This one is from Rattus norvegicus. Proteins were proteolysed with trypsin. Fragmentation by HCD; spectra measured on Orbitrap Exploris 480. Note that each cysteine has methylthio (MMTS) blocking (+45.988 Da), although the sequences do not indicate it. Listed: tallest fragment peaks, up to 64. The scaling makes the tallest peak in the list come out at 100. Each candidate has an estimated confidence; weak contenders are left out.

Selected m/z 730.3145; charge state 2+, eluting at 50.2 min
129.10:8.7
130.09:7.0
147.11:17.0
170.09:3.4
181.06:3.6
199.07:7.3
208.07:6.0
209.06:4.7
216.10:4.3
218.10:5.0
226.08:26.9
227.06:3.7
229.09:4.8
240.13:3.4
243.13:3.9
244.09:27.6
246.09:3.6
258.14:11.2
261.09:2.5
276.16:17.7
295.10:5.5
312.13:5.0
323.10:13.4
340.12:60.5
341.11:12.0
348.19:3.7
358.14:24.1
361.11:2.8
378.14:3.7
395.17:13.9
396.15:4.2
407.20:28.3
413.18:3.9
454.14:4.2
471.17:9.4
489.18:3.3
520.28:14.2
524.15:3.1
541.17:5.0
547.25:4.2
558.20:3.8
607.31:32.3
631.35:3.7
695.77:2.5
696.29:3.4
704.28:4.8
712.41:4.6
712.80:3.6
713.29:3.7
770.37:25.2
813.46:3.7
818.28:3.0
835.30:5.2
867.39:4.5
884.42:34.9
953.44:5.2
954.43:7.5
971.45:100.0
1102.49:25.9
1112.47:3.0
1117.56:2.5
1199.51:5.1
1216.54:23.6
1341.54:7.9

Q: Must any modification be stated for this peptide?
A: Nope.

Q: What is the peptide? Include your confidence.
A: ENNMSNYSLMEK
Match probability: 99%
Lower-ranked matches: n/a

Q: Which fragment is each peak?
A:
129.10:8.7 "y1-H2O"
130.09:7.0 "y1-NH3"
147.11:17.0 "y1"
170.09:3.4 "unknown"
181.06:3.6 "unknown"
199.07:7.3 "unknown"
208.07:6.0 "unknown"
209.06:4.7 "unknown"
216.10:4.3 "a2"
218.10:5.0 "int. NM-CO"
226.08:26.9 "b2-H2O"
227.06:3.7 "b2-NH3"
229.09:4.8 "int. NN"
240.13:3.4 "unknown"
243.13:3.9 "unknown"
244.09:27.6 "b2"
246.09:3.6 "int. NM"
258.14:11.2 "y2-H2O"
261.09:2.5 "int. ME"
276.16:17.7 "y2"
295.10:5.5 "unknown"
312.13:5.0 "unknown"
323.10:13.4 "unknown"
340.12:60.5 "b3-H2O"
341.11:12.0 "b3-NH3"
348.19:3.7 "unknown"
358.14:24.1 "b3"
361.11:2.8 "unknown"
378.14:3.7 "unknown"
395.17:13.9 "unknown"
396.15:4.2 "unknown"
407.20:28.3 "y3"
413.18:3.9 "unknown"
454.14:4.2 "unknown"
471.17:9.4 "b4-H2O"
489.18:3.3 "b4"
520.28:14.2 "y4"
524.15:3.1 "unknown"
541.17:5.0 "unknown"
547.25:4.2 "unknown"
558.20:3.8 "b5-H2O"
607.31:32.3 "y5"
631.35:3.7 "unknown"
695.77:2.5 "unknown"
696.29:3.4 "unknown"
704.28:4.8 "unknown"
712.41:4.6 "unknown"
712.80:3.6 "unknown"
713.29:3.7 "unknown"
770.37:25.2 "y6"
813.46:3.7 "unknown"
818.28:3.0 "unknown"
835.30:5.2 "b7-H2O"
867.39:4.5 "y7-NH3"
884.42:34.9 "y7"
953.44:5.2 "y8-H2O"
954.43:7.5 "y8-NH3"
971.45:100.0 "y8"
1102.49:25.9 "y9"
1112.47:3.0 "unknown"
1117.56:2.5 "unknown"
1199.51:5.1 "y10-NH3"
1216.54:23.6 "y10"
1341.54:7.9 "unknown"

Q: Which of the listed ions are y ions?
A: y1, y2, y3, y4, y5, y6, y7, y8, y9 and y10.

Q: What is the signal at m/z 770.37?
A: m/z 770.37 is labelled y6, which refers to the last 6 residues (YSLMEK), charge 1+.

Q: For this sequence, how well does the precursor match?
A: m/z (calc) = 730.3132; error = +1.7 ppm.

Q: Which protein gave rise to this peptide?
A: Sulfotransferase 2A2 (Sult2a2, P50235), residues 225 to 236.